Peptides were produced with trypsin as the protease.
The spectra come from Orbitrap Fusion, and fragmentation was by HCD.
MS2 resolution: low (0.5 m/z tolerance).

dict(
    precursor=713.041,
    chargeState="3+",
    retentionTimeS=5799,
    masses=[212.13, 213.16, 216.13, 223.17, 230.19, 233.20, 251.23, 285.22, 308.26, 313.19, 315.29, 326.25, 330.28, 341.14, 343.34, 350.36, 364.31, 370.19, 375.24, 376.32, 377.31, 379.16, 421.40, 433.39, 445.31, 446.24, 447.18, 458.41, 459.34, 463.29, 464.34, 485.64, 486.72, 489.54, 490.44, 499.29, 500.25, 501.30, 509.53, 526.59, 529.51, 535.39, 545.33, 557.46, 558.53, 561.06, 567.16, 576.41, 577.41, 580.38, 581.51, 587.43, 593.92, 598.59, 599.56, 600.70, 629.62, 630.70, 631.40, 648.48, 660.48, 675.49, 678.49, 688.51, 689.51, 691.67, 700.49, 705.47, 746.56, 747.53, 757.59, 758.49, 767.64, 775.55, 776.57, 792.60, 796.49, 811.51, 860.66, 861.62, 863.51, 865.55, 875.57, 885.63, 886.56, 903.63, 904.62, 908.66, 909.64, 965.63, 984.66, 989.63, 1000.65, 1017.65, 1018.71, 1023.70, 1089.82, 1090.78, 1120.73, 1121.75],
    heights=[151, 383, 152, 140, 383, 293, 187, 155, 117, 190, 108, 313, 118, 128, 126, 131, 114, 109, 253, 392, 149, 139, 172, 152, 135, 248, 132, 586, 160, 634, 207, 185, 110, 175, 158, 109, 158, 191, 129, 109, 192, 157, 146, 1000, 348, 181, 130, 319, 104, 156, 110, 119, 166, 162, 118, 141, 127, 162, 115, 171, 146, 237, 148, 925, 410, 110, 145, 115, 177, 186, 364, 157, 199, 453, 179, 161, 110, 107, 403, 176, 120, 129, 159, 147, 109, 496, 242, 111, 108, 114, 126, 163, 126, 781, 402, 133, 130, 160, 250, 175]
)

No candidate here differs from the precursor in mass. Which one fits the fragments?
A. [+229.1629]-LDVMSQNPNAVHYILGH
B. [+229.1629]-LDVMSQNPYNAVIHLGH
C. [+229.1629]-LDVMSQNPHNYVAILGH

The answer is [+229.1629]-LDVMSQNPYNAVIHLGH, option B. A count of matched b and y ions gives 14 for A, 17 for B and 13 for C.

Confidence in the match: high, 99%
Annotated peaks:
213.16: y2
308.26: y3-H2O
326.25: y3
343.34: b1
445.31: y4-H2O
458.41: b2
459.34: b2 isotope
463.29: y4
464.34: y4 isotope
529.51: a3
557.46: b3
558.53: b3 isotope
561.06: y10²⁺ or y15³⁺
576.41: y5
577.41: y5 isotope
675.49: y6
688.51: b4
689.51: b4 isotope
746.56: y7
775.55: b5
776.57: b5 isotope
860.66: y8
861.62: y8 isotope
885.63: b6-H2O
903.63: b6
904.62: b6 isotope
1000.65: b7-NH3
1017.65: b7
1018.71: b7 isotope
1023.70: y9
1120.73: y10
1121.75: y10 isotope